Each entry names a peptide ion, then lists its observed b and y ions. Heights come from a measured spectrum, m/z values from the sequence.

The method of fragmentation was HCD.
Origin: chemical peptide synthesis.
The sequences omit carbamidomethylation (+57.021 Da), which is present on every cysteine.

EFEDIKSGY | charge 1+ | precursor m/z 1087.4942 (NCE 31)
182.081 | 30 [y1]; 277.118 | 260 [b2]; 326.135 | 40 [y3]; 406.161 | 110 [b3]; 454.230 | 999 [y4]
521.188 | 819 [b4]; 567.314 | 220 [y5]; 634.272 | 180 [b5]; 682.341 | 70 [y6]; 762.367 | 30 [b6]
811.383 | 30 [y7]; 849.399 | 250 [b7]; 906.420 | 70 [b8]; 958.452 | 10 [y8]

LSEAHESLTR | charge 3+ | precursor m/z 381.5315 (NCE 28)
175.119 | 60 [y1]; 201.123 | 40 [b2]; 276.167 | 40 [y2]; 371.696 | 500 [y6(2+)]; 389.251 | 40 [y3]
407.214 | 330 [y7(2+)]; 471.736 | 110 [y8(2+)]; 476.283 | 240 [y4]; 515.252 | 999 [y9(2+)]; 605.325 | 370 [y5]
742.384 | 120 [y6]; 813.421 | 100 [y7]

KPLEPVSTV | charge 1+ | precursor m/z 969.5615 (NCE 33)
226.155 | 300 [b2]; 306.166 | 150 [y3]; 339.239 | 230 [b3]; 468.282 | 999 [b4]; 502.287 | 889 [y5]
631.330 | 120 [y6]; 664.403 | 480 [b6]; 751.435 | 210 [b7]; 841.467 | 270 [y8]; 852.483 | 210 [b8]

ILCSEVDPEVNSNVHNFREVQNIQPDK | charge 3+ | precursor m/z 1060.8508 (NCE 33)
147.113 | 182 [y1]; 227.175 | 431 [b2]; 244.129 | 91 [y4(2+)]; 262.140 | 204 [y2]; 359.193 | 999 [y3]
387.206 | 340 [b3]; 487.251 | 57 [y4]; 600.335 | 91 [y5]; 603.281 | 68 [b5]; 714.378 | 125 [y6]
812.913 | 57 [y13(2+)]; 817.376 | 57 [b7]; 842.437 | 68 [y7]; 941.505 | 57 [y8]; 1020.006 | 182 [y17(2+)]
1069.541 | 216 [y18(2+)]; 1182.588 | 693 [y20(2+)]; 1226.649 | 79 [y10]; 1240.102 | 159 [y21(2+)]; 1289.636 | 68 [y22(2+)]
1373.717 | 79 [y11]; 1487.760 | 125 [y12]; 1624.819 | 159 [y13]

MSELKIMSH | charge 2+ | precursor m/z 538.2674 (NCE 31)
156.077 | 999 [y1]; 219.080 | 200 [b2]; 243.109 | 210 [y2]; 348.122 | 230 [b3]; 364.710 | 80 [y6(2+)]
374.149 | 160 [y3]; 429.231 | 130 [y7(2+)]; 461.206 | 100 [b4]; 472.747 | 559 [y8(2+)]; 487.233 | 240 [y4]
589.301 | 40 [b5]; 615.328 | 340 [y5]; 702.385 | 140 [b6]; 728.412 | 240 [y6]; 833.426 | 80 [b7]
857.455 | 210 [y7]; 920.458 | 100 [b8]; 944.487 | 320 [y8]